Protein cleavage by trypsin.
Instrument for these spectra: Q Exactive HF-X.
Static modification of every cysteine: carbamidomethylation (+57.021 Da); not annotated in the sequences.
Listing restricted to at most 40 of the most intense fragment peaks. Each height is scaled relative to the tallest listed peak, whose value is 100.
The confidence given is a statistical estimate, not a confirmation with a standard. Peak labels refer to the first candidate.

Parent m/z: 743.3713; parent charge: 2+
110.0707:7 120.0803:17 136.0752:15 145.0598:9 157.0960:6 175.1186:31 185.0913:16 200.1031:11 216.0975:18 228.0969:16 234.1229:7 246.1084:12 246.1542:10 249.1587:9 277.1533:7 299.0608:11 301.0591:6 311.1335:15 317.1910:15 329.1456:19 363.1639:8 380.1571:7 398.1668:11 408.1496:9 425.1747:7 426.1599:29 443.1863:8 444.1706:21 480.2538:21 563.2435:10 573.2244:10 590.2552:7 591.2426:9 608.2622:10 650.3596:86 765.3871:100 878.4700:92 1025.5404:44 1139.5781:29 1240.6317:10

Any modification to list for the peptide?
No modification to report.

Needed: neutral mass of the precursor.
Neutral mass: 1484.728 Da; formula: (m/z − 1.00728) × 2.

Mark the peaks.
y1: 175.1186
y2: 246.1542
y3: 317.1910
y4: 480.2538
y6: 650.3596
y7: 765.3871
y8: 878.4700
y9: 1025.5404
y10: 1139.5781
y11: 1240.6317
b2: 145.0598
b3: 246.1084
b6: 608.2622
b3-H2O: 228.0969
b4-H2O: 329.1456
b5-H2O: 443.1863
b5-NH3: 444.1706
b6-H2O: 590.2552
b6-NH3: 591.2426
int. TN: 216.0975
int. LY-CO: 249.1587
int. LY: 277.1533
int. TNF: 363.1639
immonium F: 120.0803
immonium Y: 136.0752

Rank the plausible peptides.
1. SGTTNFIDGLYAAR [secure, 99%]

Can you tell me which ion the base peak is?
m/z 765.3871 corresponds to y7, i.e. the last 7 residues (DGLYAAR), charge 1+.